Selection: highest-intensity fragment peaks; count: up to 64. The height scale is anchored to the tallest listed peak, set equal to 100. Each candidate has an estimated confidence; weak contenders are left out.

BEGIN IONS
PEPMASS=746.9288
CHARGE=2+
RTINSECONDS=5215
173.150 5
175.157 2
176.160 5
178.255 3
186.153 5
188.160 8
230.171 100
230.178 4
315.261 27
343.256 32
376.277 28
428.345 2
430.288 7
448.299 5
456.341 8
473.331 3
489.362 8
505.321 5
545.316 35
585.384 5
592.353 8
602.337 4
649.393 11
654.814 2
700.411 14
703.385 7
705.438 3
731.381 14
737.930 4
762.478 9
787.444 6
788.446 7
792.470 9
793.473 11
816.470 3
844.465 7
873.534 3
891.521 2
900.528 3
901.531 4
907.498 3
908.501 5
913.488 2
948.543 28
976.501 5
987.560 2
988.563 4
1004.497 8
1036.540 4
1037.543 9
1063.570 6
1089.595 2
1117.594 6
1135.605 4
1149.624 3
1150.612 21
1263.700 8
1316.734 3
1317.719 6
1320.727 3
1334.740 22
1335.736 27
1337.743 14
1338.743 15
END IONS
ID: [TMT6plex]-ISN[Deamidated]GELC[Carbamidomethyl]LK[TMT6plex] (99%)
Modifications: a TMT 6/10/11-plex tag on the N-terminus, deamidation on N3, carbamidomethylation on C7 and a TMT 6/10/11-plex tag on K9
Molecular formula: C59[13C]8H115N13[15N]2O20S
Calculated mass: 1491.8373 Da
Mass error: +3.9 ppm
Intensity explained: 57%
Backbone bonds with an ion: 8 of 8
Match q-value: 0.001
Protein: Ferredoxin-like protein (Dhaf_2773, B8FX78)
Residues: 22-30
Precursor neutral mass: 1491.843 Da
Stretches of unproven order: none
Peak assignments:
whole tag 230.171
a1 315.261
b1 343.256
y1 376.277
b2 430.288
y2 489.362
b3 545.316
b4 602.337
y3 649.393
a5 703.385
b5 731.381
precursor-H2O++ 737.930
y4 762.478
a6 816.470
b6 844.465
y5 891.521
y6 948.543
a7 976.501
b7 1004.497
y7 1063.570
y8 1150.612

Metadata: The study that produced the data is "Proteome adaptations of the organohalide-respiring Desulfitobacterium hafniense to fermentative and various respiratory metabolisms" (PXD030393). Organism: Desulfitobacterium hafniense DCB-2. Recorded for this sample: strain: DCB-2; material: cells; extract: OFF-Gel peptide fraction; fraction: 01. The proteins had been digested by trypsin. Acquisition: HCD on Orbitrap Fusion Lumos.